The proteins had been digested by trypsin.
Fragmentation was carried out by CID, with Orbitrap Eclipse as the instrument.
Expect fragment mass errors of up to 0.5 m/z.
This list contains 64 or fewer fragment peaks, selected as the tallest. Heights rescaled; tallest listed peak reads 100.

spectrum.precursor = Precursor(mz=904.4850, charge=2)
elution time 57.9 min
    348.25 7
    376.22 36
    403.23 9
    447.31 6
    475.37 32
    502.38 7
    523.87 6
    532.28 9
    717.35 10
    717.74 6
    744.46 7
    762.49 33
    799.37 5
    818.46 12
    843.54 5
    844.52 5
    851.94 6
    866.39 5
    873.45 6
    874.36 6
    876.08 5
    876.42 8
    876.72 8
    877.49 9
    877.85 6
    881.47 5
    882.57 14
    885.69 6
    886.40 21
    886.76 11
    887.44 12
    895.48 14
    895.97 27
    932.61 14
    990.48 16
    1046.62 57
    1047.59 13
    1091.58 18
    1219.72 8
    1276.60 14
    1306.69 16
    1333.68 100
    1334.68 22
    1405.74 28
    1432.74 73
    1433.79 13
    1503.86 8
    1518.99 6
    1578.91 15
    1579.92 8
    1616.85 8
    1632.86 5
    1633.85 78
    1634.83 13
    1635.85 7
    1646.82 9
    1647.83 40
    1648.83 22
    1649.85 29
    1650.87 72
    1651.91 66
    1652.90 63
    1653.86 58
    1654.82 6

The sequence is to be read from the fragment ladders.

The precursor, m/z 904.4850 with charge state 2+, has neutral mass 1806.955 Da.

With water plus a proton (19.018) as the starting point, the y ladder from the C-terminus reads:
y 403.23: +384.21 = a gap that this step does not resolve
y 502.38: +99.15 = V
y 762.49: +260.11 = possibly E + M, or F + L/I, or L/I + M(+15.99), or P + Y
y 876.42: +113.93 = N
y 990.48: +114.06 = N
y 1091.58: +101.10 = T
y 1219.72: +128.14 = Q
y 1276.60: +56.88 = G
y 1333.68: +57.08 = G
y 1432.74: +99.06 = V
Difference between MH+ and the last y ion: 375.22 = A with the terminal +304.21

Starting from a proton (1.007), the b series reads from the N-terminus:
b1 376.22: +375.21 = A with the terminal +304.21
b2 475.37: +99.15 = V
b3 532.28: +56.91 = G
b5 717.35: +185.07 = possibly A + N, or G + Q
b6 818.46: +101.11 = T
b7 932.61: +114.15 = N
b8 1046.62: +114.01 = N
b10 1306.69: +260.07 = possibly E + M, or F + L/I, or L/I + M(+15.99), or P + Y
b11 1405.74: +99.05 = V
b12 1518.99: +113.25 = L/I
b13 1633.85: +114.86 = D
Step from the last b ion to MH+ less water: 156.10 = R

Partial sequence: [TMTpro]-AVGGQTNN<gap 260.07>VLDR. L stands for leucine or isoleucine, which have the same mass.

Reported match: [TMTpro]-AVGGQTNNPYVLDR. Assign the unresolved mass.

- PY: calculated 260.116, observed 260.07
The peptide's calculated mass is 1806.955 Da.

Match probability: 99%
Explained peaks: 348.25 a1, 376.22 b1, 403.23 y3, 447.31 a2, 475.37 b2, 502.38 y4, 532.28 b3, 717.35 b5, 744.46 y6-H2O, 762.49 y6, 818.46 b6, 876.42 y7, 895.48 precursor-H2O 2+, 932.61 b7, 990.48 y8, 1046.62 b8, 1047.59 b8 isotope, 1091.58 y9, 1219.72 y10, 1276.60 y11, 1306.69 b10, 1333.68 y12, 1334.68 y12 isotope, 1405.74 b11, 1432.74 y13, 1433.79 y13 isotope, 1518.99 b12, 1616.85 b13-NH3, 1633.85 b13, 1634.83 b13 isotope